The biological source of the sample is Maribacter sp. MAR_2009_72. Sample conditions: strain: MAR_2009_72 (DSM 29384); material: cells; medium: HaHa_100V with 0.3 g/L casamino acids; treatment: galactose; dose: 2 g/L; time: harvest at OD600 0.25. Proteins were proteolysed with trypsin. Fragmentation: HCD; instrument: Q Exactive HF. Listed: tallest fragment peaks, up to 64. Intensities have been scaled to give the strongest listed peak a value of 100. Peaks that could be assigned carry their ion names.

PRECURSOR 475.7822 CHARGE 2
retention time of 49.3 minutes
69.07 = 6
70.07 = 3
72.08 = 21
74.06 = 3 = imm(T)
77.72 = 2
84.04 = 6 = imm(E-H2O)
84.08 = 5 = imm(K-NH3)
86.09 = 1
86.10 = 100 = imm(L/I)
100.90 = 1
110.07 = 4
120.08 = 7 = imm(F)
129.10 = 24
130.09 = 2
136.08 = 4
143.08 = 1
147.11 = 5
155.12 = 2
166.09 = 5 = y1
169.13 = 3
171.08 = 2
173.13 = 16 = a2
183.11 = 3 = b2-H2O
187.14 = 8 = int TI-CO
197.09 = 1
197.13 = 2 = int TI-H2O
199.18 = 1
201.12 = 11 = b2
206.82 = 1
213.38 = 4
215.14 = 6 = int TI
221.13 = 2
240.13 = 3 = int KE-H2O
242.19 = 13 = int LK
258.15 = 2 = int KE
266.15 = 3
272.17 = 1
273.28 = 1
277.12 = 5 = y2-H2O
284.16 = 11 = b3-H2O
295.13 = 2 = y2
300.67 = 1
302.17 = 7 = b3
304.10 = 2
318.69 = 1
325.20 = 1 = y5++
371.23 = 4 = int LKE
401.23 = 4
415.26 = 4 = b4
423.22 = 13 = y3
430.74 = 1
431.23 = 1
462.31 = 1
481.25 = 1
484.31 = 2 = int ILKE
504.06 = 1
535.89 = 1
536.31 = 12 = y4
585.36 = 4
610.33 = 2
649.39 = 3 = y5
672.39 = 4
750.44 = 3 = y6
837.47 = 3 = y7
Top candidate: ISTILKEF [moderate, 70%] or ISTLLKEF [very weak, 25%]
The I/L forms fit the peaks equally well.
Measured neutral mass: 949.550 Da